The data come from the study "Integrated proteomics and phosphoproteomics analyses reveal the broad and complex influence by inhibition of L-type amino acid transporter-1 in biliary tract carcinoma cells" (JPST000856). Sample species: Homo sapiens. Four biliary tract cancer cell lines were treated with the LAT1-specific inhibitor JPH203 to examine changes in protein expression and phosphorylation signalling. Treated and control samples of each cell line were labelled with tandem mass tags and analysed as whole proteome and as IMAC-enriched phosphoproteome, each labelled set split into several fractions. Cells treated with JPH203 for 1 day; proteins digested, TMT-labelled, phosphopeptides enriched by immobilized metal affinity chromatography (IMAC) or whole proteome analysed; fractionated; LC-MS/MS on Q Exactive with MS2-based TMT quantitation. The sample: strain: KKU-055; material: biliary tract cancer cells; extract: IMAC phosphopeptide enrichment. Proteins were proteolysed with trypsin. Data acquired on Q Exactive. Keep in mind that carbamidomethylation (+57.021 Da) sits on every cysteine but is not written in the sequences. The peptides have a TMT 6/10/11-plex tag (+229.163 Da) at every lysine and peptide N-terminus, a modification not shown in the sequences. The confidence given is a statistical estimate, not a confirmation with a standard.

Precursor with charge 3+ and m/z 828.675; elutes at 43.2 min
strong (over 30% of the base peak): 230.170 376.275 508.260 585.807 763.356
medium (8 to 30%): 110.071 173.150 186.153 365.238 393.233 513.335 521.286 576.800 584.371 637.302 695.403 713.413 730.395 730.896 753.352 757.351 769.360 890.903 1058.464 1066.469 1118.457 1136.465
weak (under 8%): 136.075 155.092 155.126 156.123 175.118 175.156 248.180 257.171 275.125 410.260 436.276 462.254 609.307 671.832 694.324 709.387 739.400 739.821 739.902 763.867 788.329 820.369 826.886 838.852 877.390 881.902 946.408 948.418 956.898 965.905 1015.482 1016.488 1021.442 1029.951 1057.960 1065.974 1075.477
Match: YDEGS(ph)GGS(ph)GDEGRDEAHK [high, 99%]
Mods: phosphorylation on S5 and phosphorylation on S8; Monoisotopic mass: 2483.0045 Da; Intensity explained: 54%; Backbone bonds with an ion: 11 of 17; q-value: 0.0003; Species: Homo sapiens
Matched peaks: y1 at 376.28, y2 at 513.34, y2++ at 257.17, y3 at 584.37, y4 at 713.41, y7++ at 521.29, y8++ at 585.81, y10++ at 671.83, b1 at 393.23, b2 at 508.26, b3 at 637.30, b4 at 694.32, y4-H2O at 695.40, y8-H2O++ at 576.80, b6-H3PO4 at 820.37, b7-H3PO4 at 877.39, a1 at 365.24, a3 at 609.31, imm. H at 110.07, imm. Y at 136.08, cleaved tag at 230.17